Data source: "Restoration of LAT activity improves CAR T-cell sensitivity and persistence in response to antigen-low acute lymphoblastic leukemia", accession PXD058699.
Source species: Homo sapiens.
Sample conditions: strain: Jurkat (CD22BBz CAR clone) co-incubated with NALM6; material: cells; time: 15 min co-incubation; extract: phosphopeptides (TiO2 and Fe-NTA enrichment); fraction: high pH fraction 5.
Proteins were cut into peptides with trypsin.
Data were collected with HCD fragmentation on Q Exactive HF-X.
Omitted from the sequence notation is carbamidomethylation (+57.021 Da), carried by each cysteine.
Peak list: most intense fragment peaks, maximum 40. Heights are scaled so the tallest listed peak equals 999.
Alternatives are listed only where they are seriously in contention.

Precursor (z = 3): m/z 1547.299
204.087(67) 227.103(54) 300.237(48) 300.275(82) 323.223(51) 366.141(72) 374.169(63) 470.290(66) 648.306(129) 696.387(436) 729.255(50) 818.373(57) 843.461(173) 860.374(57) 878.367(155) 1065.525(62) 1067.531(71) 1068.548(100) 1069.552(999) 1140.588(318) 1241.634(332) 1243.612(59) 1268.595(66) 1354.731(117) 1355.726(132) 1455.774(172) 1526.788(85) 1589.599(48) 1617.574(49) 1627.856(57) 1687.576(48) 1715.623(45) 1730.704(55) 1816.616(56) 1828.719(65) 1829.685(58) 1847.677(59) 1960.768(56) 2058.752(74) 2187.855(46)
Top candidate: DDPPTHSQPDS(ph)DDEAEEIQWS(ph)DDENTATLTAPEFPEFATK(+4), 0.85
Formula: C191H273[2H]4N47O84P2 | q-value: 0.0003 | Taxon: Homo sapiens
Identified fragments: y3 +ATK(+4) (323.223), y4 +F (470.290), y6 +PE (696.387), y7 +F (843.461), y9 +PE (1069.552), y10 +A (1140.588), y11 +T (1241.634), y12 +L (1354.731), y13 +T (1455.774), y14 +A (1526.788), y15 +T (1627.856), b8 (878.367), b15 (1687.576), b16 +E (1816.616), b18 +EI (2058.752), b15-H3PO4 (1589.599), b17-H3PO4 (1847.677), b18-H3PO4 (1960.768), int(PE) (227.103), int(PEF) (374.169), int(PPTHSQ) (648.306), y12 isotope (1355.726)